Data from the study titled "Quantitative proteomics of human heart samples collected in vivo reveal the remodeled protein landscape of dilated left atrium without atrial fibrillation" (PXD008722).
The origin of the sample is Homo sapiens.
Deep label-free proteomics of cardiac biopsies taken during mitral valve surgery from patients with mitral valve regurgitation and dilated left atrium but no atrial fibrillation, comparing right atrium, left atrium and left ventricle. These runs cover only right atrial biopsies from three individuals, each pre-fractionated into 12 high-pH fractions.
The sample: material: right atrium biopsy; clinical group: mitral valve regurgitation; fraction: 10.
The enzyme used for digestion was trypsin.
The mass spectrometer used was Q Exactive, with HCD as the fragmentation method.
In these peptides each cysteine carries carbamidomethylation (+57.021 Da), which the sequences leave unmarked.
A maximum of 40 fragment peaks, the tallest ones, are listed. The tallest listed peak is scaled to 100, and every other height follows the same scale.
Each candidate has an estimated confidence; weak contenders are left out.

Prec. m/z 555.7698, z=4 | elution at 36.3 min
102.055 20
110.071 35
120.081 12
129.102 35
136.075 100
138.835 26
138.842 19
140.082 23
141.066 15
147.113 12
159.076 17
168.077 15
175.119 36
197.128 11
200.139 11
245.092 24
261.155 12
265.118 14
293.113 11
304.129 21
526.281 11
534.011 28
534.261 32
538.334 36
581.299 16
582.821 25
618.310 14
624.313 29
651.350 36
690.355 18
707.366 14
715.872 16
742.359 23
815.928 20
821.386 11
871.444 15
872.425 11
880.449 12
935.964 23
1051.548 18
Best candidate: N[Ammonia-loss]AYEESLEHLETFKRENK
Assignment confidence: very weak, 35%
Also possible: nothing close
Peak identities: 147.113: y1 +K, 261.155: y2 +N, 1051.548: y8, 526.281: y8^2, 582.821: y9^2 +L, 651.350: y10^2 +H, 715.872: y11^2 +E, 815.928: y13^2 +SL, 880.449: y14^2 +E, 129.102: y1-18, 871.444: y14-18^2, 935.964: y15-18^2, 141.066: a2, 304.129: a3, 265.118: int(YE-28), 293.113: int(YE), 102.055: E immonium, 110.071: H immonium, 120.081: F immonium, 136.075: Y immonium